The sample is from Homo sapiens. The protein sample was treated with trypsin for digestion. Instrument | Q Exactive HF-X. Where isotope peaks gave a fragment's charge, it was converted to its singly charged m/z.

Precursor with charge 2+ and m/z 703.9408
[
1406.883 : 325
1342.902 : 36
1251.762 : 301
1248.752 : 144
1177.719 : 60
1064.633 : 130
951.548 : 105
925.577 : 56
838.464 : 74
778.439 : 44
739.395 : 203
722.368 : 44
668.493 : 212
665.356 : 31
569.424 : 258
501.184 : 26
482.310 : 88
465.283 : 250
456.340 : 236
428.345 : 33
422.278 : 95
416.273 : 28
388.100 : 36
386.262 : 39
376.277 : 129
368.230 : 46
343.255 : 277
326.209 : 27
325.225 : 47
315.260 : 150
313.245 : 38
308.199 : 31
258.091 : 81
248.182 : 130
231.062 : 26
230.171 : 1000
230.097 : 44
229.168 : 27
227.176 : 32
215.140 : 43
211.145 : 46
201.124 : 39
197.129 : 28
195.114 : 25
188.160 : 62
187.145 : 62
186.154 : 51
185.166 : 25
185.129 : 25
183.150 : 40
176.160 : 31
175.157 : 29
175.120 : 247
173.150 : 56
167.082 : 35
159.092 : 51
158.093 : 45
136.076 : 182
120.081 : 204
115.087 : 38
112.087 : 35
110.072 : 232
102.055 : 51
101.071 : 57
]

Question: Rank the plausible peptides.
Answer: [TMT6plex]-LLLVPC[Carbamidomethyl]PPLR (almost certain, 99%)

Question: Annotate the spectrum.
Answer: {"immonium R-NH3": 112.087, "y1-NH3": 158.093, "y1": 175.120, "intact tag": 230.171, "int PPL": 308.199, "a1": 315.260, "b1": 343.255, "y3-NH3": 368.230, "a2": 428.345, "b2": 456.340, "y4-NH3": 465.283, "y4": 482.310, "b3": 569.424, "b4": 668.493, "y6-NH3": 722.368, "y6": 739.395, "y7": 838.464, "b6": 925.577, "y8": 951.548, "y9": 1064.633, "parent": 1406.883}

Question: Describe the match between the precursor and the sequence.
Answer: The expected m/z is 703.9414, making the error -0.8 ppm.